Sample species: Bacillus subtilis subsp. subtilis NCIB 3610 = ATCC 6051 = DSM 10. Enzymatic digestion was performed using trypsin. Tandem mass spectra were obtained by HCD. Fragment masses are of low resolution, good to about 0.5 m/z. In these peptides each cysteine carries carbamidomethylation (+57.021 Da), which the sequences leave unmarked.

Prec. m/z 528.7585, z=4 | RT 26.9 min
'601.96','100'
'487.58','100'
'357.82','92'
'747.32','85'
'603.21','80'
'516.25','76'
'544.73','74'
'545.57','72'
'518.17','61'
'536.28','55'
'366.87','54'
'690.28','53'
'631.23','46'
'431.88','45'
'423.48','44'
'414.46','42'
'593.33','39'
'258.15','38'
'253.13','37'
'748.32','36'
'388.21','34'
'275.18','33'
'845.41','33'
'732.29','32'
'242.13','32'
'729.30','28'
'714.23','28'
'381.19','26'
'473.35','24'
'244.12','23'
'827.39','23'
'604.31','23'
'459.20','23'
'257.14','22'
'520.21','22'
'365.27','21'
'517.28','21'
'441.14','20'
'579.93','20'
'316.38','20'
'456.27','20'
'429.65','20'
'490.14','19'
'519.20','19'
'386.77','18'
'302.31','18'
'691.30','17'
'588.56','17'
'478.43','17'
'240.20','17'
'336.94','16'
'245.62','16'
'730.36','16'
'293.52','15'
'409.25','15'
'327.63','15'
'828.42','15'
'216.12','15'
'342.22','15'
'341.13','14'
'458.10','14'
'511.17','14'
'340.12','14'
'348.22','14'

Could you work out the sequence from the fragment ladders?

Precursor record: m/z 528.7585 | charge 4+ | neutral mass 2111.005 Da.

Starting from water plus a proton (19.018), the y series reads from the C-terminus:
y2 275.18: +256.16 = a mass that would fit K/Q + K/Q
y3 388.21: +113.03 = L/I
y4 459.20: +70.99 = A
y5 516.25: +57.05 = G
y7 690.28: +174.03 = a mass that would fit S + S
y8 747.32: +57.04 = G
Spacing between the final y ion and MH+: 1364.69 = a gap that this step does not resolve

b fragments, read from the N-terminus, starting with one proton (1.007):
b2 253.13: +252.12 = maybe D + H; order not shown
b3 381.19: +128.06 = K/Q
b4 518.17: +136.98 = H
b5 631.23: +113.06 = L/I
b6 732.29: +101.06 = T
b7 845.41: +113.12 = L/I

The complement of y 747.32 lies 520.29 from b 845.41: a gap that this step does not resolve

Reading, N- to C-terminus: [gap 252.12](K/Q)HLTL[gap 520.29]G[gap 174.03]GAL[gap 256.16] (unresolved stretches are given as masses). Mass does not tell L from I, so L stands for either.

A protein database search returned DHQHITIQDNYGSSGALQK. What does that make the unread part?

252.12: DH, 252.086 by calculation
520.29: QDNY, 520.192 by calculation
174.03: SS, 174.064 by calculation
256.16: QK, 256.154 by calculation
Calculated mass 2111.003 Da; observed 2111.005 Da.

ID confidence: firm
What each peak is:
b10^2	601.96
y8	747.32
y5	516.25
b9^2	544.73
b4	518.17
b6^2	366.87
y7	690.28
b5	631.23
b2	253.13
y8 M+1	748.32
y3	388.21
y2	275.18
b7	845.41
b6	732.29
y8-H2O	729.30
b3	381.19
b7-H2O or b15^2	827.39
y4	459.20
y2-H2O	257.14
y5 M+1	517.28
b5^2	316.38
a4	490.14
b4 M+1	519.20
y6^2	302.31
y7 M+1	691.30